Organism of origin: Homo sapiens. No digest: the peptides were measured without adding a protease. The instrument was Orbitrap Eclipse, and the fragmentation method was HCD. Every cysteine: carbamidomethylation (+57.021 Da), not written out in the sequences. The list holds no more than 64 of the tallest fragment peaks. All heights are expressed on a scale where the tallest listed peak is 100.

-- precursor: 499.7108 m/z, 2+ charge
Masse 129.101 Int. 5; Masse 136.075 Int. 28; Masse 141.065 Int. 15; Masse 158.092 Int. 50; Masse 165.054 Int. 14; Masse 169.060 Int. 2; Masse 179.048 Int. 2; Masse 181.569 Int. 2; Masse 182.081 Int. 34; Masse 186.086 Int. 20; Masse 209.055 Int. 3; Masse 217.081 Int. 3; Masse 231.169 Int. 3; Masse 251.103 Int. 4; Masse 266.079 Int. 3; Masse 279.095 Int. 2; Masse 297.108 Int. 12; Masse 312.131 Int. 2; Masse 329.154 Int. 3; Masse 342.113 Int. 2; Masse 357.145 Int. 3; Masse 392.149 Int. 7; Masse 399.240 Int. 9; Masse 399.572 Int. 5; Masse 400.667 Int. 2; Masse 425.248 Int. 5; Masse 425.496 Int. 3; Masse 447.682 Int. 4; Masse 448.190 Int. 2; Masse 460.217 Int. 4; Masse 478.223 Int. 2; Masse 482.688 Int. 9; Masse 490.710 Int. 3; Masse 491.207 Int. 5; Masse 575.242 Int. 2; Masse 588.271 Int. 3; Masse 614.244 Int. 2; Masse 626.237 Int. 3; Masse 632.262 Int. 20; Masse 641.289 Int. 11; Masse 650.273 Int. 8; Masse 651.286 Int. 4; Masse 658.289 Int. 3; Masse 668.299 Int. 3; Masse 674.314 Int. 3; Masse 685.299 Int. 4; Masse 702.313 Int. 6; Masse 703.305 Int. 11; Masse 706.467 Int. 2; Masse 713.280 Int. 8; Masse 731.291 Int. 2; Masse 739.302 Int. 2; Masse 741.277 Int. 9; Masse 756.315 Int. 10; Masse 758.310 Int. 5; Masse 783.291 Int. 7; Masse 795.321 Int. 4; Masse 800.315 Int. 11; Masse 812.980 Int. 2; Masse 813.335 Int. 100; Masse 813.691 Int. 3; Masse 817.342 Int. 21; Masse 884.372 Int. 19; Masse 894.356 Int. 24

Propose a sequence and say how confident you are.
  NAGDRSTDY 99%

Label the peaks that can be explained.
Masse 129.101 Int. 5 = ?; Masse 136.075 Int. 28 = imm Y; Masse 141.065 Int. 15 = ?; Masse 158.092 Int. 50 = a2; Masse 165.054 Int. 14 = ?; Masse 169.060 Int. 2 = b2-NH3; Masse 179.048 Int. 2 = ?; Masse 181.569 Int. 2 = ?; Masse 182.081 Int. 34 = y1; Masse 186.086 Int. 20 = b2; Masse 209.055 Int. 3 = ?; Masse 217.081 Int. 3 = int. TD; Masse 231.169 Int. 3 = ?; Masse 251.103 Int. 4 = ?; Masse 266.079 Int. 3 = ?; Masse 279.095 Int. 2 = y2-H2O; Masse 297.108 Int. 12 = y2; Masse 312.131 Int. 2 = ?; Masse 329.154 Int. 3 = int. GDR; Masse 342.113 Int. 2 = ?; Masse 357.145 Int. 3 = ?; Masse 392.149 Int. 7 = ?; Masse 399.240 Int. 9 = ?; Masse 399.572 Int. 5 = ?; Masse 400.667 Int. 2 = b8-NH3 2+; Masse 425.248 Int. 5 = ?; Masse 425.496 Int. 3 = ?; Masse 447.682 Int. 4 = ?; Masse 448.190 Int. 2 = ?; Masse 460.217 Int. 4 = int. DRST; Masse 478.223 Int. 2 = ?; Masse 482.688 Int. 9 = ?; Masse 490.710 Int. 3 = precursor-H2O 2+; Masse 491.207 Int. 5 = ?; Masse 575.242 Int. 2 = ?; Masse 588.271 Int. 3 = ?; Masse 614.244 Int. 2 = ?; Masse 626.237 Int. 3 = ?; Masse 632.262 Int. 20 = ?; Masse 641.289 Int. 11 = y5; Masse 650.273 Int. 8 = ?; Masse 651.286 Int. 4 = ?; Masse 658.289 Int. 3 = ?; Masse 668.299 Int. 3 = ?; Masse 674.314 Int. 3 = ?; Masse 685.299 Int. 4 = ?; Masse 702.313 Int. 6 = b7; Masse 703.305 Int. 11 = ?; Masse 706.467 Int. 2 = ?; Masse 713.280 Int. 8 = ?; Masse 731.291 Int. 2 = ?; Masse 739.302 Int. 2 = ?; Masse 741.277 Int. 9 = ?; Masse 756.315 Int. 10 = y6; Masse 758.310 Int. 5 = ?; Masse 783.291 Int. 7 = ?; Masse 795.321 Int. 4 = y7-H2O; Masse 800.315 Int. 11 = b8-NH3; Masse 812.980 Int. 2 = ?; Masse 813.335 Int. 100 = y7; Masse 813.691 Int. 3 = ?; Masse 817.342 Int. 21 = b8; Masse 884.372 Int. 19 = y8; Masse 894.356 Int. 24 = ?

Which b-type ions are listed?
b2, b7 and b8.

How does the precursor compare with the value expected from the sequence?
Taking 499.7123 as the calculated m/z, the error equals -3.1 ppm.